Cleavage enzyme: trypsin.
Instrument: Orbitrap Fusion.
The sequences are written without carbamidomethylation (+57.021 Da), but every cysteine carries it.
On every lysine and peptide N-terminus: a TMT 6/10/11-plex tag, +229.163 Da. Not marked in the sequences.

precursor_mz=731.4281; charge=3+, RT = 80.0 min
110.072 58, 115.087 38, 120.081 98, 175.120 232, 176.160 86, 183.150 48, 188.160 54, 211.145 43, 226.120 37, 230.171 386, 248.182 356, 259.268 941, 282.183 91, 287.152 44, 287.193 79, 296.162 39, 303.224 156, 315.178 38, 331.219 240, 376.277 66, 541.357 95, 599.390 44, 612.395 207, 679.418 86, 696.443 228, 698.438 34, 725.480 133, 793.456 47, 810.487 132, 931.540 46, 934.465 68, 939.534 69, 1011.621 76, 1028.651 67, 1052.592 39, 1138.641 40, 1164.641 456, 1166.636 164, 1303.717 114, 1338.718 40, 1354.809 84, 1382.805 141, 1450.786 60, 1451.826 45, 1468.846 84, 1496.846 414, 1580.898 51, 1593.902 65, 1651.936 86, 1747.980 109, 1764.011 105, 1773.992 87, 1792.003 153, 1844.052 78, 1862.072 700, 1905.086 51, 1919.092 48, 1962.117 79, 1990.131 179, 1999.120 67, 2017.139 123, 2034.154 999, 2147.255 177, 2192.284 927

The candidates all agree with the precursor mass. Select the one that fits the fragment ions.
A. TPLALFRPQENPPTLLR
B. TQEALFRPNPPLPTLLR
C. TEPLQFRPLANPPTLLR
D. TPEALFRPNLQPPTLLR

A, that is, TPLALFRPQENPPTLLR.

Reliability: 99%
Interpreted peaks: 120.081: Imm-F | 175.120: y1 | 183.150: PL-28 internal | 211.145: PL internal | 226.120: PQ internal | 230.171: whole tag | 282.183: PLA internal | 296.162: PPT internal | 303.224: a1 | 331.219: b1 | 541.357: b3 | 599.390: y5 | 612.395: b4 | 679.418: y6-17 | 696.443: y6 | 698.438: PLALFR internal | 725.480: b5 | 793.456: y7-17 | 810.487: y7 | 931.540: y16^2 | 939.534: y8 | 1011.621: b7-17 | 1028.651: b7 | 1164.641: y10 | 1303.717: y11-17 | 1354.809: a10 | 1382.805: b10 | 1450.786: y12-17 | 1468.846: a11 | 1496.846: b11 | 1580.898: y13 | 1593.902: b12 | 1651.936: y14 | 1747.980: y15-17 | 1764.011: a14 | 1773.992: b14-18 | 1792.003: b14 | 1844.052: y16-18 | 1862.072: y16 | 1905.086: b15 | 2192.284: prec